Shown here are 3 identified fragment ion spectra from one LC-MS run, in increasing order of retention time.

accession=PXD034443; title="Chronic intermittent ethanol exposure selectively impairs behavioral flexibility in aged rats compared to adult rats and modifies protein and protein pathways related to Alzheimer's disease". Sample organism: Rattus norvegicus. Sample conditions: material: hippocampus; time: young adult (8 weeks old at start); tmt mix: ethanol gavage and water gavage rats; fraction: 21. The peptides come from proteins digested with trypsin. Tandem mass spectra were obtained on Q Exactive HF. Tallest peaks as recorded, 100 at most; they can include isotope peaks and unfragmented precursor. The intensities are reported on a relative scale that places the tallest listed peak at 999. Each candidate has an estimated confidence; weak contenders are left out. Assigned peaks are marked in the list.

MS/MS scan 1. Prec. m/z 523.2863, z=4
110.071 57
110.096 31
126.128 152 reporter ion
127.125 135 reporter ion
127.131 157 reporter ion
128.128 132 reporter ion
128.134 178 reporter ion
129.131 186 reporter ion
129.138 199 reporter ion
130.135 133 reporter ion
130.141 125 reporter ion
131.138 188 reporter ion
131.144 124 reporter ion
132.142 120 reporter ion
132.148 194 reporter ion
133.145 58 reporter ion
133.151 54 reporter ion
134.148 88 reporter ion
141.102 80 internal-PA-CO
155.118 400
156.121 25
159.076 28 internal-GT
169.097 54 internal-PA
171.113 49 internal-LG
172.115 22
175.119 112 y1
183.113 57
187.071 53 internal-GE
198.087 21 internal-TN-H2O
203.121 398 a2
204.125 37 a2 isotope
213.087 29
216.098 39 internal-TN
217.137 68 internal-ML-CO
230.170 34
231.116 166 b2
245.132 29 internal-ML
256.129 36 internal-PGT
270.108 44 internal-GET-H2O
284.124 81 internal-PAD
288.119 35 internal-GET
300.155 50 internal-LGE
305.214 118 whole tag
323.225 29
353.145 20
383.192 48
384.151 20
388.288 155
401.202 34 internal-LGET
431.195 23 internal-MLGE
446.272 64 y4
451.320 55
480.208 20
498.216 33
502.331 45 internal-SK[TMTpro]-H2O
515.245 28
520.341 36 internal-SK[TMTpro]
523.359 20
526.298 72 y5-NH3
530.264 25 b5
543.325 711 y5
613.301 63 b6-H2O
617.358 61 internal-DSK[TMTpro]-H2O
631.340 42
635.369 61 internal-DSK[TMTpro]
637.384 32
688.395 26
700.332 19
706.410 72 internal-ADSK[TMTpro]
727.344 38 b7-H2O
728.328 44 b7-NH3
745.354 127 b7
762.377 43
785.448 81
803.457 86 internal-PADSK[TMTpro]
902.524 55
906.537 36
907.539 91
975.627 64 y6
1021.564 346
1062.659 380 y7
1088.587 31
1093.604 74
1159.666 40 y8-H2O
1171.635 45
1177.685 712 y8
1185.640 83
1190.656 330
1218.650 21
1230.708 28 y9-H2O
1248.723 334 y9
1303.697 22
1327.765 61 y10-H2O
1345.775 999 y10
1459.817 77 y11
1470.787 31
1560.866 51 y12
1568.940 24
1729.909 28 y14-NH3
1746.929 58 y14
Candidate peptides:
1. VMLGETNPADSK[TMTpro]PGTIR [0.99]
Elemental formula: C83[13C]7H153N23[15N]2O29S
Calculated mass: 2089.1162 Da
Precursor error: -0.1 ppm
Share of listed intensity explained: 76%

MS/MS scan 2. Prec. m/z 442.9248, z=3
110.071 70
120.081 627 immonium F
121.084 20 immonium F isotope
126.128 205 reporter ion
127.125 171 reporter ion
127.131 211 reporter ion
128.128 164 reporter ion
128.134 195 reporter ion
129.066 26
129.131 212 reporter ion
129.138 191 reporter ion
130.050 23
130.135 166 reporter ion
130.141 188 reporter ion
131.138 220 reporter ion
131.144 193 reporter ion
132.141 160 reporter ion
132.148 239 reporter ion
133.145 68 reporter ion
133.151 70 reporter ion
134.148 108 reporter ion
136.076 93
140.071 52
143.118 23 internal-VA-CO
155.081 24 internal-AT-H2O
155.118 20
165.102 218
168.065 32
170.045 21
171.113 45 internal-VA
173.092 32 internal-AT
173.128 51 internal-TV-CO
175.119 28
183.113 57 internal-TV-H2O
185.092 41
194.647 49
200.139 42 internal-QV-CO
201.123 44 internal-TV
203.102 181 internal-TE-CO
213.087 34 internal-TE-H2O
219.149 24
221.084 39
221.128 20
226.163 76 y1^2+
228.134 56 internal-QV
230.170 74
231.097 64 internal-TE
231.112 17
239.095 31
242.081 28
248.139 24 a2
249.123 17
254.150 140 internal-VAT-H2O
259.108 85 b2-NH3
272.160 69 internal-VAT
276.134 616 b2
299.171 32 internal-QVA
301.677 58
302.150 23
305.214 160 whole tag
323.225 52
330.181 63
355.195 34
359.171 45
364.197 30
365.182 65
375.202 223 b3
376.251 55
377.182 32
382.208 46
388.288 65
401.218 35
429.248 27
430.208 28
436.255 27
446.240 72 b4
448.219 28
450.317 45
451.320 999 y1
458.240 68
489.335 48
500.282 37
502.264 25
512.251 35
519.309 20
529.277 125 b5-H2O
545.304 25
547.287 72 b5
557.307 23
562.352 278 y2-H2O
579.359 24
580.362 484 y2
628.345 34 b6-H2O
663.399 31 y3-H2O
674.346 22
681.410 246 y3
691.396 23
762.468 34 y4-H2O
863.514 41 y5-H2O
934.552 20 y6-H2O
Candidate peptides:
1. FQVATVTEK[TMTpro] [0.99]
Elemental formula: C54[13C]7H100N12[15N]2O18
Calculated mass: 1325.7516 Da
Precursor error: +0.8 ppm
Share of listed intensity explained: 80%

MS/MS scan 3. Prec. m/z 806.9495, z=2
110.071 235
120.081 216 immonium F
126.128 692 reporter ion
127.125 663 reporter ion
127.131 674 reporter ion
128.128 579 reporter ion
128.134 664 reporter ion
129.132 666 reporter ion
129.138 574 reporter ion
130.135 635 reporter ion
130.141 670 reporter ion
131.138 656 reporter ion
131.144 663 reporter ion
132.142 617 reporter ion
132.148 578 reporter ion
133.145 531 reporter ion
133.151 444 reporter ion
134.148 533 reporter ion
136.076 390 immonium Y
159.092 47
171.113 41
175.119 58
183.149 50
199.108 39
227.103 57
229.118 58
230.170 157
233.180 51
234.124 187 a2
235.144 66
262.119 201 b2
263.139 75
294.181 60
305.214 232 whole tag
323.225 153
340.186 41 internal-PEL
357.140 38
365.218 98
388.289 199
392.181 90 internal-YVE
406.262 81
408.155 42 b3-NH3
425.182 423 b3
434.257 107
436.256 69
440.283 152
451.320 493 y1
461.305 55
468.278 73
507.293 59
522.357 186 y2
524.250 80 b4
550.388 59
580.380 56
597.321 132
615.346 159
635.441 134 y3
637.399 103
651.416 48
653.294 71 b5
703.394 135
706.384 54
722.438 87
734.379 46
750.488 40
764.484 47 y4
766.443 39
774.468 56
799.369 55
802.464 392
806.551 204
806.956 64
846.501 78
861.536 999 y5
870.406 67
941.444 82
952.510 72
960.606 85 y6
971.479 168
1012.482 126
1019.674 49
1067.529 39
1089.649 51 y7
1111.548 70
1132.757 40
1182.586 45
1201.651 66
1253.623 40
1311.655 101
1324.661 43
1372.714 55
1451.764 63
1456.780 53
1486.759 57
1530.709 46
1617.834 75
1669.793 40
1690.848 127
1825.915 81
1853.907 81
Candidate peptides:
1. NFYVEVPELAK[TMTpro] [0.99]
Elemental formula: C70[13C]7H118N14[15N]2O21
Calculated mass: 1611.8833 Da
Precursor error: +0.7 ppm
Share of listed intensity explained: 71%